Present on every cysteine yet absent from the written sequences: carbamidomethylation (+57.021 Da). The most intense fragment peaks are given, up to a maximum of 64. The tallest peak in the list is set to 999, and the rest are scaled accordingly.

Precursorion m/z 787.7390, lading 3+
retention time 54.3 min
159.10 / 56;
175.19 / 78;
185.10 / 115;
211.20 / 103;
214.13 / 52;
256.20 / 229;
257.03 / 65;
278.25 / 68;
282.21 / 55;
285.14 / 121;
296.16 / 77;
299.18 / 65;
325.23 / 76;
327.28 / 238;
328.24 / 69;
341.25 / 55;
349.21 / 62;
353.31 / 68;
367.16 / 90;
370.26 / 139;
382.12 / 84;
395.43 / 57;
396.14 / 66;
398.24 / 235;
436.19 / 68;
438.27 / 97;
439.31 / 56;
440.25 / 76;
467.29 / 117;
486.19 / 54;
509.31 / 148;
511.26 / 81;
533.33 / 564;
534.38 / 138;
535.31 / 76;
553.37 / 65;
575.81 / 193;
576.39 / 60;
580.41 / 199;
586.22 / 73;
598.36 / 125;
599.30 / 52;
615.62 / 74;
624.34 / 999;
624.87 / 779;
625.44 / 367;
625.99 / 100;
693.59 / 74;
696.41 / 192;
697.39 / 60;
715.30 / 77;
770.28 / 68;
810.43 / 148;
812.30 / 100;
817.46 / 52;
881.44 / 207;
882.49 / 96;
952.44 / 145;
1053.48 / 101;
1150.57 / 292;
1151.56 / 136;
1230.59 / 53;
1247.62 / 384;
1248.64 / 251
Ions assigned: 349.21 is y3 +SSR, 436.19 is y4 +S, 533.33 is y5 +P, 696.41 is y6 +Y, 810.43 is y7 +N, 881.44 is y8 +A, 952.44 is y9 +A, 1053.48 is y10 +T, 1150.57 is y11 +P, 575.81 is y11(2+), 1247.62 is y12 +P, 624.34 is y12(2+), 256.20 is b3 +AAL, 327.28 is b4 +A, 398.24 is b5 +A, 511.26 is b6 +L, 598.36 is b7 +S, 1230.59 is y12-17, 580.41 is b7-18, 370.26 is a5, 534.38 is y5 M+1, 599.30 is b7 M+1, 697.39 is y6 M+1, 1151.56 is y11 M+1, 1248.64 is y12 M+1
Sequence: AALAALSLTGSGTPPTAANYPSSSR
Est. probability: 99%
PTMs: none | Elemental formula: C101H165N29O36 | Monoisotopic mass: 2360.1972 Da | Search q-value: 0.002 | Protein match: Serine/arginine repetitive matrix protein 2 (Srrm2, Q8BTI8) | Taxon: Mus musculus | Neutral mass: 2360.195 Da

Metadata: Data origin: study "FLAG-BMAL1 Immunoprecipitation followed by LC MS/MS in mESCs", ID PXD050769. Sample source (organism): Mus musculus. Sample conditions: strain: embryonic stem cells; material: nuclear extract; genotype: FLAG-BMAL1 expressing; treatment: anti-FLAG immunoprecipitation; extract: anti-FLAG pull-down, on-bead tryptic digest. Proteins were subjected to digestion with trypsin. Fragmentation: HCD; instrument: LTQ Orbitrap. Expect fragment mass errors of up to 0.5 m/z.